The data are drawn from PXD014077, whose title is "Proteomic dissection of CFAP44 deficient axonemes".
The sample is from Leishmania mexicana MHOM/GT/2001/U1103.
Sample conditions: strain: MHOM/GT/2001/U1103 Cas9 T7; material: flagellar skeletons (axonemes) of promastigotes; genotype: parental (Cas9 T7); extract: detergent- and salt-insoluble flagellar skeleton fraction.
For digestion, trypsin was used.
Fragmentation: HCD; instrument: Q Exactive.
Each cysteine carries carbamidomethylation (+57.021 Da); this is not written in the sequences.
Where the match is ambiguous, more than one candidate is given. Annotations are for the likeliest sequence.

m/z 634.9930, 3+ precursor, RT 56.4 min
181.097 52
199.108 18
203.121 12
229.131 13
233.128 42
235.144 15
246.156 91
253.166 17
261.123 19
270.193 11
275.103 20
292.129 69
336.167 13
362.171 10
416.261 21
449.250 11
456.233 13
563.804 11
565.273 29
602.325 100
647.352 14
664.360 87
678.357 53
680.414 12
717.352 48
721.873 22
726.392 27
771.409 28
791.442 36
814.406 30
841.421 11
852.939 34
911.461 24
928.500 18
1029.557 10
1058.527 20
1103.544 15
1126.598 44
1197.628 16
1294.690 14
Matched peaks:
- 246.156: y2
- 181.097: y3++
- 565.273: y5
- 678.357: y6
- 791.442: y7
- 928.500: y8
- 1029.557: y9
- 1126.598: y10
- 563.804: y10++
- 1197.628: y11
- 1294.690: y12
- 292.129: b2
- 229.131: y2-NH3
- 275.103: b2-NH3
- 199.108: internal PT
- 336.167: internal PTH
- 449.250: internal PTHI
Leading candidate: YQVMSPAPTHILGFDAR [almost certain, 99%]
Mods: none | Monoisotopic mass: 1901.9458 Da | Intensity explained: 45% | Backbone bonds with an ion: 11 of 16 | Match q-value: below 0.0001 | Protein: adenine phosphoribosyltransferase (LMXM_26_0140, E9AXZ5) | Species: Leishmania mexicana | Order not shown by the fragments: Y1-Q2, V3-S5, G13-F14, A16-R17